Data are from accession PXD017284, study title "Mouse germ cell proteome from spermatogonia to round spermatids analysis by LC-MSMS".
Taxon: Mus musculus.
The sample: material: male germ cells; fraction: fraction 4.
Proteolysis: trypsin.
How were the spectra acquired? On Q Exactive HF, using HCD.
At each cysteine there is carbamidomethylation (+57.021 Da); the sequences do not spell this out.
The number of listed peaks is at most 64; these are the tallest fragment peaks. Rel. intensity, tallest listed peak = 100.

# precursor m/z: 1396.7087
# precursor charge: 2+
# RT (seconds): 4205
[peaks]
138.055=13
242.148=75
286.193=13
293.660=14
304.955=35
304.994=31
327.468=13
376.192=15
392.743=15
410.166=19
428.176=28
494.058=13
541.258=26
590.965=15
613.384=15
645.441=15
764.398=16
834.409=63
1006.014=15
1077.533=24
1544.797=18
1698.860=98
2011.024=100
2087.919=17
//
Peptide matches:
#1 IQIPDSQPQSPGPLGSLSGVGSSGGLSNR	90%
Molecular formula: C117H194N36O43
Calculated mass: 2791.4100 Da
Error: -2.6 ppm
Protein match: WD repeat-containing protein 81 (Wdr81, Q5ND34)
Observed mass: 2791.403 Da
Residues whose order the peaks leave open: I1-Q2, I3-Q7, P8-S10, P11-G12, P13-L17, S18-V20, G21-L26, S27-R29
Annotation: {"b2": 242.15, "y3": 376.19, "internal PDSQ": 428.18, "b7-H2O": 764.40, "y9": 834.41, "y22^2+": 1006.01, "y12": 1077.53, "y17": 1544.80, "y19": 1698.86, "y22": 2011.02}